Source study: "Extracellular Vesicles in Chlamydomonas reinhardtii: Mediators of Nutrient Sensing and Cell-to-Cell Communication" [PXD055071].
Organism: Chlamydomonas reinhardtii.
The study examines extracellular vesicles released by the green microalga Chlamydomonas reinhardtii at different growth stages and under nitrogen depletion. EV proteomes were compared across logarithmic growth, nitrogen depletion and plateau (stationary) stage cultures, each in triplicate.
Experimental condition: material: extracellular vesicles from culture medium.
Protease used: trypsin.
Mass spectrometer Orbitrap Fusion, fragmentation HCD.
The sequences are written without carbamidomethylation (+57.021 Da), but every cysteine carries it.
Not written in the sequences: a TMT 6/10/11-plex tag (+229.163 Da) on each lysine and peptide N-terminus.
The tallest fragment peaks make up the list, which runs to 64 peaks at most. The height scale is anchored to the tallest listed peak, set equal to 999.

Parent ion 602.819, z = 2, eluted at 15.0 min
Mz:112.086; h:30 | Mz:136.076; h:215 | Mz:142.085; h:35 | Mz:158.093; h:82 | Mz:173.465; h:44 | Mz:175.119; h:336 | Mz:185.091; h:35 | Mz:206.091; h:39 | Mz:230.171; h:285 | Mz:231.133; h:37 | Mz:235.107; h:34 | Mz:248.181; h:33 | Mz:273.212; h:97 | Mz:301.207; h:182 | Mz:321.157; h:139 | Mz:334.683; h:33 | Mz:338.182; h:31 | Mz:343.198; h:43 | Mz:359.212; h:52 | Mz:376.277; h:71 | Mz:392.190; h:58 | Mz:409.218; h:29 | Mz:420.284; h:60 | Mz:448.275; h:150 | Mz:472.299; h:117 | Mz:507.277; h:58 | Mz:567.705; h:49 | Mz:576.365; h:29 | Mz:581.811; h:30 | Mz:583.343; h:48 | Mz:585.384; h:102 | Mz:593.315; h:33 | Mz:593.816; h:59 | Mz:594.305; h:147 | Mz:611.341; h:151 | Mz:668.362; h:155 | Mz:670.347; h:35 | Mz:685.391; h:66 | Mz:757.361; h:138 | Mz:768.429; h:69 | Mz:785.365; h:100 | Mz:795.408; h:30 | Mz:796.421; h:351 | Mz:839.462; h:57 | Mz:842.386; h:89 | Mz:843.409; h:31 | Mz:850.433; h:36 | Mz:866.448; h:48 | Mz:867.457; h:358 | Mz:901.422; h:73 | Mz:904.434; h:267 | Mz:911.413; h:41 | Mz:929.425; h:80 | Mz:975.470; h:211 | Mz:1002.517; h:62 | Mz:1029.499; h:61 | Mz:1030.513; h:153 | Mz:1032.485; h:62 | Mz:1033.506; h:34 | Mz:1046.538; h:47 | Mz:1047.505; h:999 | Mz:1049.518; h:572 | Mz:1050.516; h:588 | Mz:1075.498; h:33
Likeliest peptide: AFYGQAYR
Probability correct: 0.99
Theoretical neutral mass: 1203.6239 Da; Bonds covered: 7 of 7; Taxon: Chlamydomonas reinhardtii; Precursor neutral mass: 1203.623 Da; Residues the ladder does not order: none
Ion assignments: imm(R-NH3) (112.086), imm(Y) (136.076), y_1-NH3 (158.093), y_1 (175.119), intact tag (230.171), AY internal (235.107), a_1 (273.212), b_1 (301.207), y_2-NH3 (321.157), y_2 (338.182), y_3-NH3 (392.190), y_3 (409.218), a_2 (420.284), b_2 (448.275), a_3 (583.343), precursor-H2O(2+) (593.816), y_5 (594.305), b_3 (611.341), b_4 (668.362), y_6 (757.361), a_5 (768.429), b_5 (796.421), a_6 (839.462), b_6-NH3 (850.433), b_6 (867.457), y_7 (904.434), b_7 (1030.513)